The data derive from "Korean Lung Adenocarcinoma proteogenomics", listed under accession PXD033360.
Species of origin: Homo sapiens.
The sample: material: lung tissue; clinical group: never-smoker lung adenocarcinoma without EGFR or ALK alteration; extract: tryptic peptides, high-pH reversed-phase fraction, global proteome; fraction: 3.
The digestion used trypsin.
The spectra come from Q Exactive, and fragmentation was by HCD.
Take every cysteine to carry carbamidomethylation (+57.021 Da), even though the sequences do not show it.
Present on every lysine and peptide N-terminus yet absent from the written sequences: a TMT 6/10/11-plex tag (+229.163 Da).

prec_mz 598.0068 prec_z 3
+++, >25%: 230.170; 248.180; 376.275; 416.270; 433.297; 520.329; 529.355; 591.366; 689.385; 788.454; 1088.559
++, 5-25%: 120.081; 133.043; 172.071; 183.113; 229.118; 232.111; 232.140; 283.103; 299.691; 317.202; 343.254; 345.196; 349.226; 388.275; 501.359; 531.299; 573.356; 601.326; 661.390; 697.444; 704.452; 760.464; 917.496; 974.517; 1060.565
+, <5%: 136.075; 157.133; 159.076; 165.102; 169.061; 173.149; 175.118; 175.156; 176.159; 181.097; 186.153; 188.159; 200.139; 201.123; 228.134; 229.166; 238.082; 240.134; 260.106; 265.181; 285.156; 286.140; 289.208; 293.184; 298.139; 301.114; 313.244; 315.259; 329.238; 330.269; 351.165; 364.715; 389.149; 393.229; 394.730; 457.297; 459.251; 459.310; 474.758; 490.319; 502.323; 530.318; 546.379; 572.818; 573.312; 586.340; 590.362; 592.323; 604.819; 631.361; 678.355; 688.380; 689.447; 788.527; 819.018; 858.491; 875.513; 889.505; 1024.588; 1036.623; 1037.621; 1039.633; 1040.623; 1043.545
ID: SVICVEGNIASGK
Assignment confidence: 0.99
Molecular formula: C71[13C]8H136N18[15N]2O24S | Matched intensity: 76% | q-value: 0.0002
Explained peaks: 133.043: C(cam) immonium; 159.076: internal AS; 172.071: internal GN; 200.139: internal NI-CO; 201.123: internal VE-CO; 228.134: internal NI; 229.118: internal VE; 230.170: whole tag; 232.111: internal CV-CO; 260.106: internal CV; 283.103: internal EGN-H2O; 285.156: internal GNI; 286.140: internal VEG; 289.208: a1+; 301.114: internal EGN; 317.202: b1+; 376.275: y1+; 388.275: a2+; 389.149: internal CVE; 416.270: b2+; 433.297: y2+; 501.359: a3+; 502.323: y3-H2O+; 520.329: y3+; 529.355: b3+; 573.356: y4-H2O+; 591.366: y4+; 661.390: a4+; 689.385: b4+; 704.452: y5+; 760.464: a5+; 788.454: b5+; 858.491: y7-NH3+; 875.513: y7+; 889.505: a6+; 917.496: b6+; 974.517: b7+; 1060.565: a8+; 1088.559: b8+